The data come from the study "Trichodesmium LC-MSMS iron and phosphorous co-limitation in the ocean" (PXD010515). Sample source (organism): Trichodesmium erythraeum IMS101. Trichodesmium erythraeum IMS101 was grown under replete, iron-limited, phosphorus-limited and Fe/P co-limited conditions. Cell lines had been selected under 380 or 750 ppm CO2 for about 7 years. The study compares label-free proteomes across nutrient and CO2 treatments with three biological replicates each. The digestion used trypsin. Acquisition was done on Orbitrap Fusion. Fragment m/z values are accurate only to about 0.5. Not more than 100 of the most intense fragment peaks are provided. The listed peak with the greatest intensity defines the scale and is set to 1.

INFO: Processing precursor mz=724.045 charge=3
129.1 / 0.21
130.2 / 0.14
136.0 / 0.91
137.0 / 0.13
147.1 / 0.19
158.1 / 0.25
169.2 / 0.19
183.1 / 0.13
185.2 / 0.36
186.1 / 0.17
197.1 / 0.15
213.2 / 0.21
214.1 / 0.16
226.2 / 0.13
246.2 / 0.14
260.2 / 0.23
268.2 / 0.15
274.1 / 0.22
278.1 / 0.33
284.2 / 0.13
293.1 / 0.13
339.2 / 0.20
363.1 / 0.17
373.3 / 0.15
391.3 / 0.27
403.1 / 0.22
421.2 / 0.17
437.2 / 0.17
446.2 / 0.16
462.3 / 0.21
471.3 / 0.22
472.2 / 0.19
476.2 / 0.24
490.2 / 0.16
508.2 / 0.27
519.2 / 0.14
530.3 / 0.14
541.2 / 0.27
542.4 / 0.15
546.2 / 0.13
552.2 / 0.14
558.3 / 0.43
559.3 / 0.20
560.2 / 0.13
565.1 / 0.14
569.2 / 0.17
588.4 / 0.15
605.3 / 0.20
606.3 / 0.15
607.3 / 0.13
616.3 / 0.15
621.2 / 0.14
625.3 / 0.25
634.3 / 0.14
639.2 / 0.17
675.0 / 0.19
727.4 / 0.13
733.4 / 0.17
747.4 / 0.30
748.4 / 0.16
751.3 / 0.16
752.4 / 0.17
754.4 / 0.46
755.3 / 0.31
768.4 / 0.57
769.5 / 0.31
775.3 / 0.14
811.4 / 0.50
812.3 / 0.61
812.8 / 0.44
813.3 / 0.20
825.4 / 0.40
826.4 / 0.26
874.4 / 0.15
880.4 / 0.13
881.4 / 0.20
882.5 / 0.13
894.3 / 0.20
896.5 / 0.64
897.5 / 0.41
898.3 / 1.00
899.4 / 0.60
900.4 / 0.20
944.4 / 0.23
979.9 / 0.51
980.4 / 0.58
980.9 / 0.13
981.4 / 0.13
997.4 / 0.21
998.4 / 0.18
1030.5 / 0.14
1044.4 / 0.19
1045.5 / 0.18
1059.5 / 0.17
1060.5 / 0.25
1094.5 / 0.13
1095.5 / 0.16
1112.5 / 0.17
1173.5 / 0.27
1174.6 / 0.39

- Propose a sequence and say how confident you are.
  KTTNLPVAAYNVSGEYAMIK
Estimated probability: 0.99

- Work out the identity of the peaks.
  - y1-18, 129.1
- immonium Y, 136.0
- y1, 147.1
- y2, 260.2
- y3, 391.3
- y4, 462.3
- b10^2 or a5, 530.3
- b5-17, 541.2
- b5, 558.3
- b5+i, 559.3
- y5, 625.3
- b7 or y6, 754.4
- y7, 811.4
- b8, 825.4
- b8+i, 826.4
- y8-18, 880.4
- b9, 896.5
- b9+i, 897.5
- y8, 898.3
- y8+i, 899.4
- y9, 997.4
- b10, 1059.5
- b11, 1173.5

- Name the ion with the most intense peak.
  The identity of the m/z 898.3 peak is y8: the last 8 residues (SGEYAMIK), charge 1+.

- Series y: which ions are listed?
  y1, y2, y3, y4, y5, y7, y8 and y9.